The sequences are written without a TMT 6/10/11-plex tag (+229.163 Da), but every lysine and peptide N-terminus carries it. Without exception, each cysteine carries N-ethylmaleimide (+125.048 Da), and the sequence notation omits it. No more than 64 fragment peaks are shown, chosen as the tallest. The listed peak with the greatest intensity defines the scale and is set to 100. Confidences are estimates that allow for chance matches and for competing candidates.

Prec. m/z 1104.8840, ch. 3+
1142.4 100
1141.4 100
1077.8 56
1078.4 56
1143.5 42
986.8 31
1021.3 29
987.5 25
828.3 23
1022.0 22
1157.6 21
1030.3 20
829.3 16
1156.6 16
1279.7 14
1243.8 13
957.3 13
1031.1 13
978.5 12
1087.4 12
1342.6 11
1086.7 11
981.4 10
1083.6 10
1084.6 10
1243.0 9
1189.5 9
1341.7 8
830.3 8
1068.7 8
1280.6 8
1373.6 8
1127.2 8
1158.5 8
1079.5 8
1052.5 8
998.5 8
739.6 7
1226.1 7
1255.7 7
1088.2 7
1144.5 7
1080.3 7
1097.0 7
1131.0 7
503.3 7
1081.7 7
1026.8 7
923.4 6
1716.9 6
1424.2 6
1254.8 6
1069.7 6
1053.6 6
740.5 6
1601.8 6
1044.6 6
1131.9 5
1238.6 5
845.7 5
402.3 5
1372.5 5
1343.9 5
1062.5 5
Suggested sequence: ATTPQLTDVSEDLDQQSLPSEPEEALNR
Confidence in the match: good, 90%
Modifications: only the fixed ones
Molecular formula: C136[13C]4H227N36[15N]O55
Calculated monoisotopic mass: 3311.6208 Da
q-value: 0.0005
Protein: Reticulophagy regulator 2 (Retreg2, Q6NS82)
Stretches of unproven order: A1-T3, P4-V9, S10-Q16, P19-S20, P22-R28
Peak annotations: y_7 at 828.3; y_8 +E at 957.3; y_10 +PS at 1141.4; y_12 +SL at 1341.7; b_3 +ATT at 503.3; b_9 at 1156.6; b_16²⁺ at 986.8; b_17²⁺ +S at 1030.3; b_18²⁺ +L at 1086.7; b_21²⁺ +PSE at 1243.0; b_18-H2O²⁺ at 1077.8

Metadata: The sample was prepared from Mus musculus. Cleaved with trypsin. Fragment spectra were generated by CID and measured on LTQ Orbitrap Velos. Fragment masses are of low resolution, good to about 0.5 m/z.